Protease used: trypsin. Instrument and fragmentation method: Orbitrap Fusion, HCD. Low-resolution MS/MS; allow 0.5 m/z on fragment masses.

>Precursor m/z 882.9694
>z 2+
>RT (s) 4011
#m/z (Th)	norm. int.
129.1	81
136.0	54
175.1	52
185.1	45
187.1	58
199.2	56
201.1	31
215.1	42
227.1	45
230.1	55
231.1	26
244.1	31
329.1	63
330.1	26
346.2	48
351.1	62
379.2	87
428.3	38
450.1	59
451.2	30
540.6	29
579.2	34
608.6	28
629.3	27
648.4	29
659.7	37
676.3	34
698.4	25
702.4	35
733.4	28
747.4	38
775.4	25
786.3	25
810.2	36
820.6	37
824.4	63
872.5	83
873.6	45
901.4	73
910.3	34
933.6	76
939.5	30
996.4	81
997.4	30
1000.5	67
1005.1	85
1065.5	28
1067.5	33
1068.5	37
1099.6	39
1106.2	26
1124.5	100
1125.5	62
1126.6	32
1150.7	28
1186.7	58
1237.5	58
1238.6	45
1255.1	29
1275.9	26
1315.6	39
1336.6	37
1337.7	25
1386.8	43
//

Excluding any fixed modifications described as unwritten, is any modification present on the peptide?
Yes, this peptide carries cyclisation to pyroglutamate on the N-terminus.

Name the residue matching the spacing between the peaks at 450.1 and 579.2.
The observed gap, 129.1, agrees with the residue mass of glutamate (E), 129.0.

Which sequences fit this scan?
[Gln->pyro-Glu]-QPAVAESVVAQIKDGNR (confidence 99%)

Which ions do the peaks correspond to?
175.1 = y1 | 346.2 = y3 | 379.2 = b4 | 450.1 = b5 | 579.2 = b6 | 648.4 = b7-H2O | 702.4 = y6 | 747.4 = b8-H2O | 901.4 = y8 | 1000.5 = y9 | 1099.6 = y10 | 1186.7 = y11 | 1315.6 = y12 | 1386.8 = y13

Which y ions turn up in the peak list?
y1, y3, y6, y8, y9, y10, y11, y12 and y13.